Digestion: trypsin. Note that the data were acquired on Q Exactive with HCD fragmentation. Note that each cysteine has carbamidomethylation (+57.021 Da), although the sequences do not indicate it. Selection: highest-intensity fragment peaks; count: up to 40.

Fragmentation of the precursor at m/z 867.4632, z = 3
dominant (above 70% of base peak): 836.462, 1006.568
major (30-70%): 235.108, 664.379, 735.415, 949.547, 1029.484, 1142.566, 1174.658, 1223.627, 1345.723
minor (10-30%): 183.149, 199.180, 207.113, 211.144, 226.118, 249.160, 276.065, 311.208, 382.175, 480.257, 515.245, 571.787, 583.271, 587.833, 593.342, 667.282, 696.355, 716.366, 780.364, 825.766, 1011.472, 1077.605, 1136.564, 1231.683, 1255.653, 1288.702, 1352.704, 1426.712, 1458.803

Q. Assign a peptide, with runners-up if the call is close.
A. EKVHCDFLILGGGPAGLTAAIYAAR
Confidence: secure

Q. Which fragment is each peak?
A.
- 836.462: y8
- 1006.568: y10
- 1345.723: y15
- 1174.658: y12
- 735.415: y7
- 1142.566: b9
- 235.108: YA internal
- 949.547: y9
- 664.379: y6
- 1029.484: b8
- 480.257: y4
- 587.833: y12(2+)
- 1077.605: y11
- 1458.803: y16
- 1426.712: b13
- 226.118: GPA internal
- 1288.702: y14
- 276.065: CD internal
- 593.342: y5
- 571.787: b9(2+)
- 1011.472: b8-H2O
- 515.245: b8(2+)
- 207.113: YA-CO internal
- 1231.683: y13
- 1255.653: b10

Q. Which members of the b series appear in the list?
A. b8, b9, b10 and b13.

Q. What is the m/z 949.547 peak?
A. The signal at m/z 949.547 corresponds to y9, namely the last 9 residues (LTAAIYAAR), charge 1+.